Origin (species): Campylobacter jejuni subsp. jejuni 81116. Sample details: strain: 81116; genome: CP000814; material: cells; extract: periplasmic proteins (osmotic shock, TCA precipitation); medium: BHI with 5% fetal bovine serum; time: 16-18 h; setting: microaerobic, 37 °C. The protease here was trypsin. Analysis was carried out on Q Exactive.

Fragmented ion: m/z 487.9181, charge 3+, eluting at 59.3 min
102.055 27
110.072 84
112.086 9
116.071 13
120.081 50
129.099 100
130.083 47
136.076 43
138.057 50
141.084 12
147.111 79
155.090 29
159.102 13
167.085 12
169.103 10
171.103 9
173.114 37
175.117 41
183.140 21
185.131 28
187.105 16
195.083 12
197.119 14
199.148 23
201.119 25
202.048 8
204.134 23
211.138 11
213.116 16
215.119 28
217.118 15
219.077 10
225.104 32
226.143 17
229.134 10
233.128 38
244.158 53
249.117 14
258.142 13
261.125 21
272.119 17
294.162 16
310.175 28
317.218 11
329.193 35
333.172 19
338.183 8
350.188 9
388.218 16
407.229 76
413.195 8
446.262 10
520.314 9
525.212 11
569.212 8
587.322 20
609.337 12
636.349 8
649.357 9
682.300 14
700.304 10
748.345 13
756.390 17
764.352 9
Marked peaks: 102.055 is E immonium, 110.072 is H immonium, 136.076 is Y immonium, 147.111 is y1, 310.175 is y2, 338.183 is b3, 407.229 is y3, 520.314 is y4, 649.357 is y5, 682.300 is b6-H2O, 700.304 is b6
Interpretation: ISHM[+15.9949]QSIEIPYK, probability 0.99
Formula: C65H104N16O20S | Precursor error: -0.6 ppm | Share of listed intensity explained: 26% | Precursor neutral mass: 1460.732 Da